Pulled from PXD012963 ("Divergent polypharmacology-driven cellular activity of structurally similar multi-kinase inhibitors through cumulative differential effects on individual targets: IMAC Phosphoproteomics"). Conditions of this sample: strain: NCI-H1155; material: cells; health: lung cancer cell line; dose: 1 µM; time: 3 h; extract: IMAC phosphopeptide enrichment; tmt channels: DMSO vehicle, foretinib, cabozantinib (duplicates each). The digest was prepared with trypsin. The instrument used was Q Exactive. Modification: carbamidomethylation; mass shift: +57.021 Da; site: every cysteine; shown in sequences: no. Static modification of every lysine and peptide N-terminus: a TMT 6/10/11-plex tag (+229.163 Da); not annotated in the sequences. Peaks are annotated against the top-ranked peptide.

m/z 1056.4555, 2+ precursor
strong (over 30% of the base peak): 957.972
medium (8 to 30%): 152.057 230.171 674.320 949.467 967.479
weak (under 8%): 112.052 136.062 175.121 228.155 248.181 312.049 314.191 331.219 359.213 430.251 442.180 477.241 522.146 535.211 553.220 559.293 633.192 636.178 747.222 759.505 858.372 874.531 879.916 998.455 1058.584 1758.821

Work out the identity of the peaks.
175.121 (y1), 759.505 (y4), 874.531 (y5), 359.213 (b1), 430.251 (b2), 559.293 (b3), 674.320 (b4), 1058.584 (y7-H3PO4), 858.372 (b6-H3PO4), 331.219 (a1), 230.171 (intact tag)

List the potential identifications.
EAEDS(ph)DS(ph)DDNIKR
Certainty: 99%
Runners-up: nothing close

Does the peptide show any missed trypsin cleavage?
After K12; 1 in total.

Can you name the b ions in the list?
b1, b2, b3 and b4.

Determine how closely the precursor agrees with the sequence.
Referenced to the computed m/z of 1056.4504, the error is +4.8 ppm.